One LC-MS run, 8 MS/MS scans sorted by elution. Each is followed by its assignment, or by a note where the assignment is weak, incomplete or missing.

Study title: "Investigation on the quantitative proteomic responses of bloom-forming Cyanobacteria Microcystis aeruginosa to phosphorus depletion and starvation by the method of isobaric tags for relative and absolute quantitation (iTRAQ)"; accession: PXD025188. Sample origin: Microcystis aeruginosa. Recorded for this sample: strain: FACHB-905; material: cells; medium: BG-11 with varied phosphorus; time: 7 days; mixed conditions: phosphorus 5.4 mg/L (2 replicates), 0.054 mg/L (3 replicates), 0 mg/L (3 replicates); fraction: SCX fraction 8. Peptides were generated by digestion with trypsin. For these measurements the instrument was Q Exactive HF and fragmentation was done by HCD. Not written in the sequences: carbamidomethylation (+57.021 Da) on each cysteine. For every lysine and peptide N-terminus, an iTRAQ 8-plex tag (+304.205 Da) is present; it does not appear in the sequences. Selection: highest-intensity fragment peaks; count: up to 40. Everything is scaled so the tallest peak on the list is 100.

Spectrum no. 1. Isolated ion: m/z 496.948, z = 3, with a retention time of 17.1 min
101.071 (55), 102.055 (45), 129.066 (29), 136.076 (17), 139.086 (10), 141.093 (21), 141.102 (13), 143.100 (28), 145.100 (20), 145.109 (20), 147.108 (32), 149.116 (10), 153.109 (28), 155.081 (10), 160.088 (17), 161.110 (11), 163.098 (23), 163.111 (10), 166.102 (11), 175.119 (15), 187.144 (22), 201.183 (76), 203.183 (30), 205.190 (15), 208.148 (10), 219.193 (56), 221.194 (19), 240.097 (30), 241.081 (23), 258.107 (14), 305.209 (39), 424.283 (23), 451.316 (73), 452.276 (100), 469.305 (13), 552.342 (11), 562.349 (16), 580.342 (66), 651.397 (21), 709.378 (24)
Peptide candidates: {"FQEQAEK at M+1": "95%"}
Fragment assignments:
* 452.276 = b1
* 451.316 = y1
* 580.342 = b2
* 101.071 = Q immonium
* 102.055 = E immonium
* 305.209 = intact tag
* 709.378 = b3
* 424.283 = a1
* 651.397 = y3
* 562.349 = y2-H2O
* 552.342 = a2

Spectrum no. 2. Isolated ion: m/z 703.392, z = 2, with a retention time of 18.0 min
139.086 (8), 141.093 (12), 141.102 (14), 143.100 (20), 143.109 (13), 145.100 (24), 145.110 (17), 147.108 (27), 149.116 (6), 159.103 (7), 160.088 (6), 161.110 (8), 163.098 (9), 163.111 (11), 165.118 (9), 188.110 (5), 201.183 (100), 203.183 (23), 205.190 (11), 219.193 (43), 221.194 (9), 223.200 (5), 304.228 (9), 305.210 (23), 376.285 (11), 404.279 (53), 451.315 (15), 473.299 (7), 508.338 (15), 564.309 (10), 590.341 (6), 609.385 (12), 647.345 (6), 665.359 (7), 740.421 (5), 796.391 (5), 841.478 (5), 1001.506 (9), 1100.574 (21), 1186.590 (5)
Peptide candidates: {"VCTMTGK at M+1": "99%"}
Fragment assignments:
* 404.279 = b1
* 305.210 = intact tag
* 451.315 = y1
* 508.338 = y2
* 609.385 = y3
* 376.285 = a1
* 564.309 = b2
* 1001.506 = y6
* 665.359 = b3
* 647.345 = b3-H2O
* 796.391 = b4
* 740.421 = y4
* 841.478 = y5

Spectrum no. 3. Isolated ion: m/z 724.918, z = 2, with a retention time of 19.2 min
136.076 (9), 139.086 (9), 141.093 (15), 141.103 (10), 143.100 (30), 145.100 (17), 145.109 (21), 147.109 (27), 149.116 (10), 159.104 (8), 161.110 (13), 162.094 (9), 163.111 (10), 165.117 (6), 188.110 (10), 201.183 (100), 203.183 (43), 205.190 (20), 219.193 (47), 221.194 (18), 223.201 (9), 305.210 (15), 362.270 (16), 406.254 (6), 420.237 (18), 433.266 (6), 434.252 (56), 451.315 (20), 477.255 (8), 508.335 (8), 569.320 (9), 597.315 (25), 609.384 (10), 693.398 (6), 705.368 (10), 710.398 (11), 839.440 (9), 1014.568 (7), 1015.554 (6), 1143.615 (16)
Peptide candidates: {"EYIETGK at M+1": "99%"}
Fragment assignments:
* 434.252 = b1
* 597.315 = b2
* 451.315 = y1
* 305.210 = intact tag
* 710.398 = b3
* 609.384 = y3
* 839.440 = b4
* 569.320 = a2
* 136.076 = Y immonium
* 508.335 = y2
* 1014.568 = y6
* 406.254 = a1

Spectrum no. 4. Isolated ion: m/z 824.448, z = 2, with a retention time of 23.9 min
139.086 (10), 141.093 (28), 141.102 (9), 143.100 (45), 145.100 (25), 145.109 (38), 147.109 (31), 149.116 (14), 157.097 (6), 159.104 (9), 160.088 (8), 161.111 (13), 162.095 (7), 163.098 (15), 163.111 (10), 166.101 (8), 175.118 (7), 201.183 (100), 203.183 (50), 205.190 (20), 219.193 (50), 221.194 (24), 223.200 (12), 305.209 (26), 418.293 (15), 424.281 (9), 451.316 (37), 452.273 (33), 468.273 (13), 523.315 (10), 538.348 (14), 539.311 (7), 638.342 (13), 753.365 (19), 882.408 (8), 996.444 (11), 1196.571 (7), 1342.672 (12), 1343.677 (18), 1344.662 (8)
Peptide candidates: {"FADDENLSK at M+1": "99%"}
Fragment assignments:
* 451.316 = y1
* 452.273 = b1
* 305.209 = intact tag
* 753.365 = b4
* 538.348 = y2
* 638.342 = b3
* 996.444 = b6
* 523.315 = b2
* 424.281 = a1
* 882.408 = b5
* 1196.571 = b8

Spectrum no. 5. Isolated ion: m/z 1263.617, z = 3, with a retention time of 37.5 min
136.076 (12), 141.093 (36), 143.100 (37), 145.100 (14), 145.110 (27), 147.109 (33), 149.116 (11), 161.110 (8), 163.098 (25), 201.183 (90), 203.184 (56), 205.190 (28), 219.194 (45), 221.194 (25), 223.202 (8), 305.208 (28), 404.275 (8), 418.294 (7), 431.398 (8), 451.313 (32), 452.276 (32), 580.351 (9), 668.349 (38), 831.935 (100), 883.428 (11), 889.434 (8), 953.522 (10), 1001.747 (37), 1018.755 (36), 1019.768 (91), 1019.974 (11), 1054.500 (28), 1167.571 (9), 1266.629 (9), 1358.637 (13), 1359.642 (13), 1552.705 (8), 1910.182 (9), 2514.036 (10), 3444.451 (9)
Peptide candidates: {"FTDSQGNIVADNLSEDN(deam)YRDYIGESVEK at M+1": "75%", "FTDSQGNIVADNLSEDNYRDYIGESVEK at M+2": "10%", "FTDSQGNIVADN(deam)LSEDNYRDYIGESVEK at M+1": "5%"}
Fragment assignments for the leading candidate:
* 831.935 = y11++
* 668.349 = b3
* 451.313 = y1
* 452.276 = b1
* 305.208 = intact tag
* 1054.500 = b7
* 1358.637 = y21-H2O++
* 136.076 = Y immonium
* 883.428 = b5
* 1167.571 = b8
* 580.351 = y2
* 1266.629 = b9
* 889.434 = y12++

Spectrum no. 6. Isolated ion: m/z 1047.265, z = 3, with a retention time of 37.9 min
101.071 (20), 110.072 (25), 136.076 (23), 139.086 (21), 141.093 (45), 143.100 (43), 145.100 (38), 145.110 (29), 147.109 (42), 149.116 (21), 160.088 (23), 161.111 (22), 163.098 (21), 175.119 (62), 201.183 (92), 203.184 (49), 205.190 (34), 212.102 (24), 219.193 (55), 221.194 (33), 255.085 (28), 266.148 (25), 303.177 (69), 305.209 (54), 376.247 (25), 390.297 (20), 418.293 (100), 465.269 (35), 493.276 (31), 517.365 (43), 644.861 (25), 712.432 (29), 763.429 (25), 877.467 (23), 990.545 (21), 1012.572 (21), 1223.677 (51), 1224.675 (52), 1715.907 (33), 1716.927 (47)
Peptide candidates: {"LVMDNLKPPAVQ(deam)PNPNLALLSER at M+1": "50%", "LVMDNLKPPAVQPNPNLALLSER at M+2": "35%", "other": "15%"}
Fragment assignments for the leading candidate:
* 418.293 = b1
* 175.119 = y1
* 305.209 = intact tag
* 1224.675 = y11 13C
* 1223.677 = y11
* 1716.927 = y16
* 517.365 = b2
* 266.148 = internal PPA
* 763.429 = b4
* 877.467 = b5
* 1012.572 = y9
* 990.545 = b6
* 390.297 = a1

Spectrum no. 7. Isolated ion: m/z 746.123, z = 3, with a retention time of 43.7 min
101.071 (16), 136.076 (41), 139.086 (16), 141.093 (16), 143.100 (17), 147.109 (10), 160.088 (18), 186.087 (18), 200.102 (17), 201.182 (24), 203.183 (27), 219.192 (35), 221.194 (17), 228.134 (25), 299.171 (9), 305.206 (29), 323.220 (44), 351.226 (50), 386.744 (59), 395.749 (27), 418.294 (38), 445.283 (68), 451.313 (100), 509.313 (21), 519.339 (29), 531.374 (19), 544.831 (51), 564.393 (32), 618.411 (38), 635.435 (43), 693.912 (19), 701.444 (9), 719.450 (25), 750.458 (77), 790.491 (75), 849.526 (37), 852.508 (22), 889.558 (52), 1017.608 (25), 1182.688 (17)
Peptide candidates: {"TLVTAVQAANLVDALK at M+1": "98%"}
Fragment assignments:
* 451.313 = y1
* 750.458 = y4
* 790.491 = b5
* 889.558 = b6
* 635.435 = y3
* 618.411 = b3
* 849.526 = y5
* 564.393 = y2
* 519.339 = b2
* 1017.608 = b7
* 719.450 = b4
* 228.134 = internal VQ
* 186.087 = internal AN
* 200.102 = internal QA
* 101.071 = Q immonium
* 701.444 = b4-H2O

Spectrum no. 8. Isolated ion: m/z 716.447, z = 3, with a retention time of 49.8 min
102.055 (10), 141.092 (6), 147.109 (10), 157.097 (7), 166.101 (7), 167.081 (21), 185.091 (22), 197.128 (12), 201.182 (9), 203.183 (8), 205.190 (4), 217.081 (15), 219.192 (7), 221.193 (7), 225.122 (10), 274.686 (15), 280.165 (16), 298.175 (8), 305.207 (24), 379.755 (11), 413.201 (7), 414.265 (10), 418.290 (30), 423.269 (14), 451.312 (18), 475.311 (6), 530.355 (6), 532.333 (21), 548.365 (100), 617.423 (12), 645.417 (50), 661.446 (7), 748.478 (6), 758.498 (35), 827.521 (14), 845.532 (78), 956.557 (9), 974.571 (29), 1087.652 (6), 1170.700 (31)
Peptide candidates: {"IGGIISELTIPSLPK at M+1": "99%"}
Fragment assignments:
* 548.365 = y2
* 845.532 = b6
* 645.417 = b4
* 758.498 = b5
* 1170.700 = b9-H2O
* 418.290 = b1
* 974.571 = b7
* 305.207 = intact tag
* 185.091 = internal PS
* 167.081 = internal PS-H2O
* 532.333 = b3
* 451.312 = y1
* 280.165 = internal IPS-H2O
* 274.686 = y2++
* 217.081 = internal SE
* 827.521 = b6-H2O
* 423.269 = y5++
* 617.423 = a4
* 102.055 = E immonium
* 414.265 = y5-H2O++
* 956.557 = b7-H2O
* 298.175 = internal IPS
* 661.446 = y3
* 157.097 = internal PS-CO
* 475.311 = b2
* 530.355 = y2-H2O
* 1087.652 = b8
* 748.478 = y4